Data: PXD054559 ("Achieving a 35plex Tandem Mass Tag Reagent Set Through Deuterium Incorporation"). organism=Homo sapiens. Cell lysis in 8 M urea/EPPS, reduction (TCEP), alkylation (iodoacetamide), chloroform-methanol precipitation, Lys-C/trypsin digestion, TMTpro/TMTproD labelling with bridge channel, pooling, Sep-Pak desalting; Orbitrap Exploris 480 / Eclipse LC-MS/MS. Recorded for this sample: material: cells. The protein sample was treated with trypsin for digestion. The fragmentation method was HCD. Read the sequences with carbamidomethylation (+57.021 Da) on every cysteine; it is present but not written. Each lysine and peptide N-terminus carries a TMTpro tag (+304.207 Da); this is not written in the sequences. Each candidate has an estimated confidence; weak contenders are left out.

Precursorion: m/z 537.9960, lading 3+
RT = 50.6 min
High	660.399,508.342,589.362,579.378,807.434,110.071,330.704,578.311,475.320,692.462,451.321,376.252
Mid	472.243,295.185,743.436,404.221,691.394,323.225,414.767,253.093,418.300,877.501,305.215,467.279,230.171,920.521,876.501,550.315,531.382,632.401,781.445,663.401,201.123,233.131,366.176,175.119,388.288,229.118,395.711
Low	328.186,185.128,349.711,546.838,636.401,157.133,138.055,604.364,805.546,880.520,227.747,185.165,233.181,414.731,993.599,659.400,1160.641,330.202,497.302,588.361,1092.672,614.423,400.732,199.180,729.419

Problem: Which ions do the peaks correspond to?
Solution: 157.133 = int LA-28, 185.128 = int LA, 305.215 = intact tag, 376.252 = b1, 451.321 = y1, 475.320 = b2, 508.342 = y2, 579.378 = y3, 589.362 = b3, 632.401 = a4, 660.399 = b4, 692.462 = y4, 743.436 = b5-64, 805.546 = y5, 807.434 = b5, 920.521 = b6

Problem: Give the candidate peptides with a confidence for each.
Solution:
- AVNAM[Oxidation]ILAGK (99%)

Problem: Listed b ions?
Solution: b1, b2, b3, b4, b5 and b6.

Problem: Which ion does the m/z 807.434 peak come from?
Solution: mz=807.434; ion=b5; description=the first 5 residues (AVNAM), charge 1+

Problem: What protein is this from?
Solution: BAR/IMD domain-containing adapter protein 2-like 1 (BAIAP2L1, Q9UHR4), residues 40 to 49.

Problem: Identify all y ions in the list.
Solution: y1, y2, y3, y4 and y5.